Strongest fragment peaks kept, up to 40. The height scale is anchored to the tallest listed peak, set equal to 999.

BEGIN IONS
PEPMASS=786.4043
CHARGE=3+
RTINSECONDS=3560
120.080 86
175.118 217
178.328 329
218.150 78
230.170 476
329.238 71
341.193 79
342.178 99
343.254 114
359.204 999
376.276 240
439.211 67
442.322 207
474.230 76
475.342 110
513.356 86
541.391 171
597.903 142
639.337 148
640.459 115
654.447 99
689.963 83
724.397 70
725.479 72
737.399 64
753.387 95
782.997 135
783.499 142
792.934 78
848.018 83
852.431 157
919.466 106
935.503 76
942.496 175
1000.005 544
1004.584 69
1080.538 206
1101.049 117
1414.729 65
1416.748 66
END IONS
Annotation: 175.118 y1, 359.204 y3, 474.230 y4, 639.337 y9++, 753.387 y11++, 737.399 b4, 852.431 b5, 1080.538 b7, 792.934 b9++, 942.496 b12++, 1000.005 b13++, 341.193 y3-H2O, 342.178 y3-NH3, 120.080 immonium F, 230.170 tag ion
Candidate: (+229.16)-SGK(+72.02)YDLDFK(+229.16)SPDDPSR (confidence 0.25)

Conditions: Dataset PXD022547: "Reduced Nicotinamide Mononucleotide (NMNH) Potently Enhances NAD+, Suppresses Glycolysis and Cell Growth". The sample originates from Homo sapiens. Proteins were digested with trypsin. Fragmentation was carried out by HCD, with Orbitrap Fusion Lumos as the instrument.